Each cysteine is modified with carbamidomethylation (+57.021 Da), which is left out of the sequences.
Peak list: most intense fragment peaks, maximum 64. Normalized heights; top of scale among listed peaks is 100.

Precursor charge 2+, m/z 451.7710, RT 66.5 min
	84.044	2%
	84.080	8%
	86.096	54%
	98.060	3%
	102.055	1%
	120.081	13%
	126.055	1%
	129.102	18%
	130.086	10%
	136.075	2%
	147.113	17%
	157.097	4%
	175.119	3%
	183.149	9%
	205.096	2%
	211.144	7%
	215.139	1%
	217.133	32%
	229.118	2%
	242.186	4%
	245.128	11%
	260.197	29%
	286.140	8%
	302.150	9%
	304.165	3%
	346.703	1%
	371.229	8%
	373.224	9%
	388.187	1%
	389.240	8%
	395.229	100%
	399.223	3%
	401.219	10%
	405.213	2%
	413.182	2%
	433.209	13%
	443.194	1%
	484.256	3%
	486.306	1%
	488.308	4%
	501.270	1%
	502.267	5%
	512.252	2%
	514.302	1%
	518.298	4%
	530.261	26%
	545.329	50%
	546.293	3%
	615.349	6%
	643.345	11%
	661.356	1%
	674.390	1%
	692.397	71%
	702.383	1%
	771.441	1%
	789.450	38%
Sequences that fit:
* IPFGVEIK (confident, 99%)
Elemental formula: C44H71N9O11; Neutral mass: 901.527 Da; Order taken from the database: none
Fragment assignments:
	84.044	2% = immonium E-H2O
	84.080	8% = immonium K-NH3
	86.096	54% = immonium L/I
	98.060	3% = unknown
	102.055	1% = immonium E
	120.081	13% = immonium F
	126.055	1% = unknown
	129.102	18% = y1-H2O
	130.086	10% = y1-NH3
	136.075	2% = unknown
	147.113	17% = y1
	157.097	4% = internal GV
	175.119	3% = unknown
	183.149	9% = a2
	205.096	2% = internal FG
	211.144	7% = b2
	215.139	1% = unknown
	217.133	32% = internal PF-CO
	229.118	2% = internal VE
	242.186	4% = y2-H2O
	245.128	11% = internal PF
	260.197	29% = y2
	286.140	8% = internal GVE
	302.150	9% = internal PFG
	304.165	3% = internal FGV
	346.703	1% = y6²⁺
	371.229	8% = y3-H2O
	373.224	9% = unknown
	388.187	1% = unknown
	389.240	8% = y3
	395.229	100% = y7²⁺
	399.223	3% = internal GVEI
	401.219	10% = internal PFGV
	405.213	2% = unknown
	413.182	2% = unknown
	433.209	13% = internal FGVE
	443.194	1% = unknown
	484.256	3% = unknown
	486.306	1% = a5
	488.308	4% = y4
	501.270	1% = unknown
	502.267	5% = unknown
	512.252	2% = unknown
	514.302	1% = b5
	518.298	4% = unknown
	530.261	26% = internal PFGVE
	545.329	50% = y5
	546.293	3% = unknown
	615.349	6% = a6
	643.345	11% = b6
	661.356	1% = unknown
	674.390	1% = y6-H2O
	692.397	71% = y6
	702.383	1% = unknown
	771.441	1% = y7-H2O
	789.450	38% = y7

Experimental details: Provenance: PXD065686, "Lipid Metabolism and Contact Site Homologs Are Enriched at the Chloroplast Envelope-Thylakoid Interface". Sampled organism(s): Lathyrus oleraceus. Enzyme used for proteolysis: trypsin. The experiment used Orbitrap Eclipse as its mass spectrometer.